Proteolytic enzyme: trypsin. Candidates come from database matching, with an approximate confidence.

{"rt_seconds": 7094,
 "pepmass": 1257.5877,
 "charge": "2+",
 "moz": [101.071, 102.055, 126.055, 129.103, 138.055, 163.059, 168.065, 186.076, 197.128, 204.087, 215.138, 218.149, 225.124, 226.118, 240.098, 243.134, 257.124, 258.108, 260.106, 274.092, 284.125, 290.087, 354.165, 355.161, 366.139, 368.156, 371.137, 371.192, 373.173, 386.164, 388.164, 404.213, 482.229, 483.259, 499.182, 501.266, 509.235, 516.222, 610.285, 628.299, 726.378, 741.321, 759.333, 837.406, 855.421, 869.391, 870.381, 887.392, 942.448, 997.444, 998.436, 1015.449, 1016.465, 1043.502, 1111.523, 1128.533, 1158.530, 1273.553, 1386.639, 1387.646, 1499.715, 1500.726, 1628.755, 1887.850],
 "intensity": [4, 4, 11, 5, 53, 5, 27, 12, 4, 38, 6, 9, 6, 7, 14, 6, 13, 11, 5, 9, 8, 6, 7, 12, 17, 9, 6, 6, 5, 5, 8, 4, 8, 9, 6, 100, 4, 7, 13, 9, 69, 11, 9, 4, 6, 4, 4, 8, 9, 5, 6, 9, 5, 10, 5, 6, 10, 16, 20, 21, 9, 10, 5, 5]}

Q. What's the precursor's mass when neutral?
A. 2513.161 Da = 2 × (m/z − 1.00728).

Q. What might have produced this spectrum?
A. ELEQQMQQILDDTSEPQPGEAK
Confidence: 99%

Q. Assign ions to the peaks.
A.
imm(Q)	101.07
a1	102.06
y1-H2O	129.10
a2	215.14
y2	218.15
b2-H2O	225.12
int. PQ	226.12
int. EQ-H2O	240.10
b2	243.13
int. QQ	257.12
int. EQ	258.11
int. QM	260.11
int. PGE	284.13
b3-H2O	354.17
int. EPQ	355.16
int. EQQ-H2O	368.16
int. LEQ	371.19
int. EQQ	386.16
int. QQM	388.16
y4	404.21
b4-H2O	482.23
y5-H2O	483.26
y5	501.27
int. PQPGE	509.24
int. QQMQ	516.22
b5-H2O	610.29
b5	628.30
y7	726.38
b6-H2O	741.32
b6	759.33
y8-H2O	837.41
y8	855.42
b7	887.39
y9	942.45
b8-H2O	997.44
b8	1015.45
y10	1043.50
b9	1128.53
y11	1158.53
y12	1273.55
y13	1386.64
y13 M+1	1387.65
y14	1499.72
y14 M+1	1500.73

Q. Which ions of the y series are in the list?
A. y2, y4, y5, y7, y8, y9, y10, y11, y12, y13 and y14.

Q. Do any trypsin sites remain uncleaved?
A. Count: 0.